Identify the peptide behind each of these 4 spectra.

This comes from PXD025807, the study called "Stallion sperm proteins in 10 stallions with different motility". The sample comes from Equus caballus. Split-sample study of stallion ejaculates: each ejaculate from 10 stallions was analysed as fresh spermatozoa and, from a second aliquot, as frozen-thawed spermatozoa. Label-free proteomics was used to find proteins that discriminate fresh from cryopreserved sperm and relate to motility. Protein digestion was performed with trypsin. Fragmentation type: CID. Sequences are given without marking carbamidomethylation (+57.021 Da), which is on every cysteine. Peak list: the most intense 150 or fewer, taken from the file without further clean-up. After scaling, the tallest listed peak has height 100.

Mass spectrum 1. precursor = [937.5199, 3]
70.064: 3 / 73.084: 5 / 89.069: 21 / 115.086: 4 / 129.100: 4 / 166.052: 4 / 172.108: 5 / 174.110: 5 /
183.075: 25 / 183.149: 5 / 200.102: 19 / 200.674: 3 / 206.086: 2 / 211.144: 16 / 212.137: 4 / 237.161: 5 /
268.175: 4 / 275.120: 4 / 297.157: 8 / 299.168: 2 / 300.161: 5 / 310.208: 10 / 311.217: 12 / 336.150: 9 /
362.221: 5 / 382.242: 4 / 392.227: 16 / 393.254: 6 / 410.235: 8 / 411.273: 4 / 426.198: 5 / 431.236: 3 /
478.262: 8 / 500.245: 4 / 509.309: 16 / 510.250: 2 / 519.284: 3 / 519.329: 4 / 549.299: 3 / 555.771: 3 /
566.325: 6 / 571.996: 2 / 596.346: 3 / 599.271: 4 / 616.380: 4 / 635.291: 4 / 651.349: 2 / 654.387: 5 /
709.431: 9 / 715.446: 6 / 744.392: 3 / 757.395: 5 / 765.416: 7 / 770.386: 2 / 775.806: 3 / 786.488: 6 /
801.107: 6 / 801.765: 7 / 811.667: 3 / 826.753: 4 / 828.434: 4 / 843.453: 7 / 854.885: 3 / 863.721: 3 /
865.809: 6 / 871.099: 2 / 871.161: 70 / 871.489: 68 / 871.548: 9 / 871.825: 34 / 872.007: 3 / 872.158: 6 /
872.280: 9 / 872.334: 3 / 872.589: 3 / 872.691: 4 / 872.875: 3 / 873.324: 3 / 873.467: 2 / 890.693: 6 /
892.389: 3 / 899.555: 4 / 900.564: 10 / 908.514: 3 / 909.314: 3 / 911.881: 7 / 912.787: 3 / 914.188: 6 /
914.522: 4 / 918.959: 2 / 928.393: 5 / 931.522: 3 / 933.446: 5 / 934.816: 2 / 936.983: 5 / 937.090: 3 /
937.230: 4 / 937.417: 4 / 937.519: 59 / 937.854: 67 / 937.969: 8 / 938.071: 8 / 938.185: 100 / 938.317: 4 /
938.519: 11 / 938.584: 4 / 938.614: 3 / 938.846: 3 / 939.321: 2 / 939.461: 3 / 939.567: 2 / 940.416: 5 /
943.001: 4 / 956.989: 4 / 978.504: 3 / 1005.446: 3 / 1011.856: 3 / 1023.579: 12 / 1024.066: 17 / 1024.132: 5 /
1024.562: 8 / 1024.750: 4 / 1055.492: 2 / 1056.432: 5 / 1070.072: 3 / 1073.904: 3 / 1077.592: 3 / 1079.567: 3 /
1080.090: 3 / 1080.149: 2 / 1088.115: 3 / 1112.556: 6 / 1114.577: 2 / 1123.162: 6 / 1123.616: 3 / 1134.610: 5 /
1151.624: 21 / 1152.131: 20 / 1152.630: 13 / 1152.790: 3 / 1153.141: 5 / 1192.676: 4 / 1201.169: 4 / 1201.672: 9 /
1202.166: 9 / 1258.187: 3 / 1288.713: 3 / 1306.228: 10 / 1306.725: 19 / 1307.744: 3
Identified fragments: 70.06 [imm(P)]; 172.11 [a2]; 183.08 [b2-17]; 200.10 [b2]; 297.16 [b3]; 299.17 [internal AVQ]; 382.24 [a4]; 392.23 [b4-18]; 410.24 [b4]; 426.20 [internal PNVD]; 509.31 [b5]; 549.30 [b6-17]; 566.33 [b6]; 616.38 [y5]; 651.35 [b13-17^2]; 715.45 [y6]; 765.42 [b8]; 786.49 [y7]; 871.16 [y24^3]; 871.49 [y24^3 iso1]; 871.83 [y24^3 iso2]; 872.16 [y24^3 iso3]; 899.56 [y8]; 931.52 [precursor-18^3]; 937.52 [precursor^3]; 937.85 [precursor^3 iso1]; 938.19 [precursor^3 iso2]; 938.52 [precursor^3 iso3]; 1023.58 [y18^2]; 1134.61 [y10-17]; 1151.62 [y21^2]; 1152.13 [y21^2 iso1]; 1152.63 [y21^2 iso2]; 1153.14 [y21^2 iso3]; 1201.17 [y22^2]; 1201.67 [y22^2 iso1]; 1202.17 [y22^2 iso2]; 1306.23 [y24^2]; 1306.73 [y24^2 iso1]
ID: AQPLVGAQPNVDKLVEDHLAVQSLIR (prob. 90%)
Elemental formula: C124H208N36O38
Precursor mass error: -2.5 ppm
Share of listed intensity explained: 57%
Source protein: 2-oxoglutarate dehydrogenase complex component E1 (OGDH, F6WSE2)
Residues: 110-135
Order taken from the database: A1-Q2, A7-Q8, P9-H18, Q22-R26

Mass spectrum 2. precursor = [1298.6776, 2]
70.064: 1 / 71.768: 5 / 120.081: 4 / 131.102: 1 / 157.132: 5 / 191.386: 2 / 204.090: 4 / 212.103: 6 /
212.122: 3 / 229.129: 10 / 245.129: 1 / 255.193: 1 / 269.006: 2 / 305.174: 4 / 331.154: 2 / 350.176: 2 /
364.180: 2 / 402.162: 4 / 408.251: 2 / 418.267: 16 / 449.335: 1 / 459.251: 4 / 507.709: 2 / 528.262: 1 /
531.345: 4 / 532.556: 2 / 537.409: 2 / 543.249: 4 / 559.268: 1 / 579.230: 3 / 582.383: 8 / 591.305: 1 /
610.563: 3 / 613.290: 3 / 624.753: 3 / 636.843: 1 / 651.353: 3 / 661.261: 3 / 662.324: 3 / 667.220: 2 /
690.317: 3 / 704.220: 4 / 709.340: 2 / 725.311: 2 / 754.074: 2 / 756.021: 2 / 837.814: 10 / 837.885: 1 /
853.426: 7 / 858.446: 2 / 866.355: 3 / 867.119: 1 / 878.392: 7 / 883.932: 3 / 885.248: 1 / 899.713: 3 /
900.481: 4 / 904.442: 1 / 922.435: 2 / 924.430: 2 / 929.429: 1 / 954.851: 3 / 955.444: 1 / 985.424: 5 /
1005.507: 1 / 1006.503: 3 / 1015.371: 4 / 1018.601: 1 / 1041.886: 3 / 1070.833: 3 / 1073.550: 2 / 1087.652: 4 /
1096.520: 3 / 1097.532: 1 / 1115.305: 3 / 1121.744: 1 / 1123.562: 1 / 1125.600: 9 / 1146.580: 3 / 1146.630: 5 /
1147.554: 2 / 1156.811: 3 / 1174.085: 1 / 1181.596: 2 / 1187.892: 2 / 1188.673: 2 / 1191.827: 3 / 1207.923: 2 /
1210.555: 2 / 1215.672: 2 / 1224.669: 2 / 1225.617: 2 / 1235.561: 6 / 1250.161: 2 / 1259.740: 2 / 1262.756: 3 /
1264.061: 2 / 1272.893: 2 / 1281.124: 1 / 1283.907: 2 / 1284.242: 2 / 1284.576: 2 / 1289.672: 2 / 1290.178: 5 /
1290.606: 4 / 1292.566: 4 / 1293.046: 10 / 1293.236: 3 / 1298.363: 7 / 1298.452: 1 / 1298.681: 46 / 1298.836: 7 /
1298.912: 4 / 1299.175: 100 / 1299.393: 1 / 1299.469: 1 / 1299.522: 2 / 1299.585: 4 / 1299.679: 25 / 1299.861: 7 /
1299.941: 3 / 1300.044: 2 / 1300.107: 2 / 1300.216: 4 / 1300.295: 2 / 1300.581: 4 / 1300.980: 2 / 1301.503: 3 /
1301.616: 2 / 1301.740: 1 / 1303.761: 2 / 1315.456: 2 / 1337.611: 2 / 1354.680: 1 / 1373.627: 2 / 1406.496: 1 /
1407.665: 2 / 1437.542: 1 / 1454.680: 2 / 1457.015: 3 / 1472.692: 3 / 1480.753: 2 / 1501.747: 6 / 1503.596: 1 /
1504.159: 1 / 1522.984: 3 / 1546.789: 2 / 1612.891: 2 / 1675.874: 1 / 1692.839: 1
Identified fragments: 120.08 [imm(F)]; 350.18 [b3]; 418.27 [y4]; 531.35 [y5]; 690.32 [b6-18]; 883.93 [b16^2]; 904.44 [b8-18]; 922.44 [b8]; 1073.55 [y19^2]; 1087.65 [y9]; 1146.58 [b20^2]; 1181.60 [b21-17^2]; 1225.62 [b22^2]; 1259.74 [y11]; 1289.67 [precursor-18^2]; 1290.18 [precursor-17^2]; 1298.68 [precursor^2]; 1299.18 [precursor^2 iso1]; 1337.61 [b12]
ID: TFTTQETITNAETAKEWLLLSAK (prob. 90%)
Elemental formula: C116H186N28O39
Precursor mass error: -1.0 ppm
Share of listed intensity explained: 34%
Order taken from the database: T1-T3, Q5-I8, T9-E12, T13-A14, K15-E16, W17-L18, S21-A22

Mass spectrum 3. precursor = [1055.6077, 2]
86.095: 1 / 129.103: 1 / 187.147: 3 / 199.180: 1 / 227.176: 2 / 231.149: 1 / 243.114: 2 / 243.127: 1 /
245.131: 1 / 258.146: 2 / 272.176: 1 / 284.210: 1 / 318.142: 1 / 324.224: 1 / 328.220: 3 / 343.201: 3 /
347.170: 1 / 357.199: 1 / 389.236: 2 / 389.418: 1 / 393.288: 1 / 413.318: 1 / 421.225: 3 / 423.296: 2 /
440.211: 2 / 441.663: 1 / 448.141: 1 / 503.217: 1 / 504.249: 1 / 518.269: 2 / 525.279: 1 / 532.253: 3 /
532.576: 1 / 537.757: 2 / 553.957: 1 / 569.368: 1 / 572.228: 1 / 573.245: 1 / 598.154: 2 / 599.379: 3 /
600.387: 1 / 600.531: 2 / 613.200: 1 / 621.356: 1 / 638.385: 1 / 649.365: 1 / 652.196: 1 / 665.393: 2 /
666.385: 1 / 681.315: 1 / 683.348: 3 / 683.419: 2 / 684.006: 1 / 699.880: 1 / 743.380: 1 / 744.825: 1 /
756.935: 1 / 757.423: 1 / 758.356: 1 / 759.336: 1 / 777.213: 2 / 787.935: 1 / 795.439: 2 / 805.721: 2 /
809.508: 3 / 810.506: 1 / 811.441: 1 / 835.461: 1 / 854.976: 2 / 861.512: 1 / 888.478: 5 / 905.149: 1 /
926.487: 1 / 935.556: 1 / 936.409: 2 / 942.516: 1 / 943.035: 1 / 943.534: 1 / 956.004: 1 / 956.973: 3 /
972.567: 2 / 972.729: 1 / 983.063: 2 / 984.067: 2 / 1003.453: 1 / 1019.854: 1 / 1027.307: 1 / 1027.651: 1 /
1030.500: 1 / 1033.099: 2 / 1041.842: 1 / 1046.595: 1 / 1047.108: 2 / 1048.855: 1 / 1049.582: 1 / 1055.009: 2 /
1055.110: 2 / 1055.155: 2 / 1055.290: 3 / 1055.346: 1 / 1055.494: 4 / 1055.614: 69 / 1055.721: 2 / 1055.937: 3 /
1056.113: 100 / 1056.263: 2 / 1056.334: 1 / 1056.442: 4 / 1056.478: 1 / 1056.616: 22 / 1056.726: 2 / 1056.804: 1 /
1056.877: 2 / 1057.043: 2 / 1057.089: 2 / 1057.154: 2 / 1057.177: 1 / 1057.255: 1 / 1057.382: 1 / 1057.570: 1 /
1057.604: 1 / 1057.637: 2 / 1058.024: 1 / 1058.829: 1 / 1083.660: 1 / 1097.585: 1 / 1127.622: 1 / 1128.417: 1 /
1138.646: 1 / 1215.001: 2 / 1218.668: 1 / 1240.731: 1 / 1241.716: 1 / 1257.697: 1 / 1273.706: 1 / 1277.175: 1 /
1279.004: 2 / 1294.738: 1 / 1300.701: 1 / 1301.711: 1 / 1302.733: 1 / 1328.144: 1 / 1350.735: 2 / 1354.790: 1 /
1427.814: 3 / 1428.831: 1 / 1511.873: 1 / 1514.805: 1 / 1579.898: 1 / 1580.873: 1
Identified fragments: 86.10 [imm(L/I)]; 129.10 [y1-18]; 199.18 [a2]; 227.18 [b2]; 258.15 [y2-18]; 328.22 [b3]; 389.24 [y3]; 423.30 [b4-18]; 569.37 [b5]; 599.38 [y5]; 600.39 [y5 iso1]; 665.39 [b6-18]; 666.39 [b6-17]; 683.42 [b6]; 699.88 [b12^2]; 809.51 [y7]; 810.51 [y7 iso1]; 835.46 [y14^2]; 942.52 [y16^2]; 972.57 [y8]; 1046.60 [precursor-18^2]; 1047.11 [precursor-17^2]; 1055.61 [precursor^2]; 1056.11 [precursor^2 iso1]; 1083.66 [y9-17]; 1138.65 [b10]; 1273.71 [a11]; 1301.71 [b11]; 1427.81 [y12]; 1511.87 [b13]
ID: LITLQNPETKYPLPLIEK (prob. 99%)
Elemental formula: C99H164N22O28
Precursor mass error: -3.6 ppm
Share of listed intensity explained: 52%
Source protein: NADH-cytochrome b5 reductase (CYB5R2, F7DV24)
Residues: 44-61
Order taken from the database: P7-K10, P14-L15, I16-K18

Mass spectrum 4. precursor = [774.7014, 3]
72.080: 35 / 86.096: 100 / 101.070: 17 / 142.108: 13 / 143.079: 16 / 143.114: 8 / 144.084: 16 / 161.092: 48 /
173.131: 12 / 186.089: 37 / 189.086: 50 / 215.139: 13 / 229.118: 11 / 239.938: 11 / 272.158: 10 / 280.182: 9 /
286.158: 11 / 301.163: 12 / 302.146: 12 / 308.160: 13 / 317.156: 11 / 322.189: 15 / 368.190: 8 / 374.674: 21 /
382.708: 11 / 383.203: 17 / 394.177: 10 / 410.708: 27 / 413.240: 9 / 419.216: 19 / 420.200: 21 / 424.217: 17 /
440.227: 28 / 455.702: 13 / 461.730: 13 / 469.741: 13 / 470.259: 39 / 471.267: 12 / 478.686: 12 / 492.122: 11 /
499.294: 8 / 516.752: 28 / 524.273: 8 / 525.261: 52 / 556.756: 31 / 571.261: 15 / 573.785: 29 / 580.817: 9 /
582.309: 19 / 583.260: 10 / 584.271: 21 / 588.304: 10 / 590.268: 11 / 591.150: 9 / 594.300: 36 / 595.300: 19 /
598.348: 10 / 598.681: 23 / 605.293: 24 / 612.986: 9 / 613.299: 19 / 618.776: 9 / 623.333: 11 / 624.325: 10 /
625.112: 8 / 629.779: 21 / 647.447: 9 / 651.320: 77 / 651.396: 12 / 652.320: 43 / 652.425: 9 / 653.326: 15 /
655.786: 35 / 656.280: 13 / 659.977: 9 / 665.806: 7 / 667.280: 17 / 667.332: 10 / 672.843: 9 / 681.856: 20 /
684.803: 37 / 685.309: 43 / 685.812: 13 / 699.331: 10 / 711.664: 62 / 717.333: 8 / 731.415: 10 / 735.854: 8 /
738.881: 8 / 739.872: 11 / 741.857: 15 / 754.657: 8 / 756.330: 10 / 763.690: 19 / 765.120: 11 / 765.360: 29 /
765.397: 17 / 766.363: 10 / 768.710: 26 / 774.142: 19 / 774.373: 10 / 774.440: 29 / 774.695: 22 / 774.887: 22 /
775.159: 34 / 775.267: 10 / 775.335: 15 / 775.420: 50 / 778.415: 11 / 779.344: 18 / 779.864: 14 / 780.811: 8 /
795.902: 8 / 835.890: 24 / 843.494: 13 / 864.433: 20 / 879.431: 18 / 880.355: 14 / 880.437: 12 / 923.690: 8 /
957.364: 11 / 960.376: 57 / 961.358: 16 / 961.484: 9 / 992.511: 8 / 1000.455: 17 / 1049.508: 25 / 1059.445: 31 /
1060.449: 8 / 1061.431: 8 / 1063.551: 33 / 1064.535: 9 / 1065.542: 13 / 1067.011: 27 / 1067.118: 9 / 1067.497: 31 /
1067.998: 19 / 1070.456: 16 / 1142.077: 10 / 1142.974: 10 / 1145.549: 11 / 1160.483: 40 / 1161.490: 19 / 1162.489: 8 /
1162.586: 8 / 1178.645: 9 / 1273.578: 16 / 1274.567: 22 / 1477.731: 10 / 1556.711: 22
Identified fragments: 72.08 [imm(V)]; 86.10 [imm(L/I)]; 101.07 [a1]; 374.67 [b7-17^2]; 394.18 [b3]; 420.20 [y4]; 516.75 [b10-17^2]; 525.26 [b10^2]; 583.26 [y5]; 672.84 [b13-18^2]; 681.86 [b13^2]; 765.36 [b7]; 766.36 [b7 iso1]; 774.70 [precursor^3]; 864.43 [b8]; 879.43 [y16^2]; 960.38 [y8]; 1000.46 [b19-17^2]; 1049.51 [b10]; 1059.45 [y9]; 1060.45 [y9 iso1]; 1145.55 [b11-17]; 1160.48 [y10]; 1161.49 [y10 iso1]; 1162.49 [y10 iso2]; 1162.59 [b11]; 1273.58 [y11]; 1477.73 [b14]
ID: QQHGNTVVGQITVDMMYGGMR (prob. 99%)
Elemental formula: C96H156N30O31S3
Precursor mass error: +4.7 ppm
Share of listed intensity explained: 24%
Source protein: Citrate synthase (CS, F6XMS1)
Residues: 53-73
Order taken from the database: Q1-H3, G4-N5, T6-V7, G9-Q10, G18-R21